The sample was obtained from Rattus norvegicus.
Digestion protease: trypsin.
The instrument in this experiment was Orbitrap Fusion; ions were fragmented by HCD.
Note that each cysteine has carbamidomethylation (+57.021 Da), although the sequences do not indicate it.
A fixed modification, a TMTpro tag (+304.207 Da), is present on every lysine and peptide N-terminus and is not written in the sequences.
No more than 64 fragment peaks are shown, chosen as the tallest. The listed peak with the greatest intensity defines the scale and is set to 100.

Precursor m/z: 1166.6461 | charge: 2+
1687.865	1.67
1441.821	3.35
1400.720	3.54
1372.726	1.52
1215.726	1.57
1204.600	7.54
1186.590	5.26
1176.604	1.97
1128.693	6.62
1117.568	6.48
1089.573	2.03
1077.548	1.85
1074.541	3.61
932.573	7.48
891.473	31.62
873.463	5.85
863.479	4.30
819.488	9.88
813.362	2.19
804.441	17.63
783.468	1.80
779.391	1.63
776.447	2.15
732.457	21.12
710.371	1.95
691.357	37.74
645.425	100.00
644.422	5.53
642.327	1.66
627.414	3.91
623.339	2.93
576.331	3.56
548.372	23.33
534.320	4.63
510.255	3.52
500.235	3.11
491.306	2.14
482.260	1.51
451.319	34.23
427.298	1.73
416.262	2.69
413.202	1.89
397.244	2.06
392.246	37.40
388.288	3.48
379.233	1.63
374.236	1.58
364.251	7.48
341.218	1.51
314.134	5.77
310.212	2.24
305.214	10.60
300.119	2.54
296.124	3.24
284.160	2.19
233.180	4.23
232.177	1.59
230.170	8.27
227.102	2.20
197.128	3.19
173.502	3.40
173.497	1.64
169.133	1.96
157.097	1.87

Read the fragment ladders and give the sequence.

The neutral mass is 2331.278 Da for the 2+ precursor at m/z 1166.6461.

Start at 19.018 (water plus a proton) and follow the y series from the C-terminus:
y1 451.319: +432.301 = K(+304.21)
y2 548.372: +97.053 = P
y3 645.425: +97.053 = P
y4 732.457: +87.032 = S
y5 819.488: +87.031 = S
y6 932.573: +113.085 = L/I
y8 1128.693: +196.120 = tentatively P + V, order unknown
y9 1215.726: +87.033 = S
y11 1441.821: +226.095 = tentatively E + P, order unknown
From the end of the y ladder to the whole peptide (MH+): 890.46 = an unresolved gap

b fragments, read from the N-terminus, starting with one proton (1.007):
b1 392.246: +391.239 = S with the terminal +304.21
b3 576.331: +184.085 = tentatively P + S, order unknown
b4 691.357: +115.026 = D
b5 804.441: +113.084 = L/I
b6 891.473: +87.032 = S
b8 1117.568: +226.095 = tentatively E + P, order unknown
b9 1204.600: +87.032 = S
b11 1400.720: +196.120 = tentatively P + V, order unknown
b ion 1687.865: +287.145 = tentatively M + R, or T + W, order unknown
From the last b ion to the whole peptide (MH+ - H2O): 626.41 = an unresolved gap

What the steps support is S[184.085 Da]DLS[226.095 Da]S[196.120 Da]LSSPPK; they leave the rest open. L is written for L/I.

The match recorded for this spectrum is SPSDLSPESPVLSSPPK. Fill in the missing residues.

PS weighs 184.085, for the gap of 184.085.
PE weighs 226.095, for the gap of 226.095.
PV weighs 196.121, for the gap of 196.120.
Its calculated mass is 2331.282 Da, and the precursor gives 2331.278.

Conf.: near certain, 99%
Assignments: y3 = 645.425; b4 = 691.357; b1 = 392.246; y1 = 451.319; b6 = 891.473; y2 = 548.372; y4 = 732.457; b5 = 804.441; tag ion = 305.214; y5 = 819.488; b9 = 1204.600; a1 = 364.251; y6 = 932.573; y8 = 1128.693; b8 = 1117.568; b6-H2O = 873.463; int(SPE) = 314.134; b9-H2O = 1186.590; a6 = 863.479; y3-H2O = 627.414; b3 = 576.331; b11 = 1400.720; int(PESPV) = 510.255; y11 = 1441.821; int(SPE-H2O) = 296.124; int(PV) = 197.128; int(PSDLS) = 500.235; int(PESPVL) = 623.339; int(PSD) = 300.119; int(PVL) = 310.212; int(PE) = 227.102; int(SPV) = 284.160; a5 = 776.447; int(SPVL) = 397.244; a8 = 1089.573; a9 = 1176.604; int(PV-CO) = 169.133; int(PSDL) = 413.202; b14 = 1687.865; y9 = 1215.726; a11 = 1372.726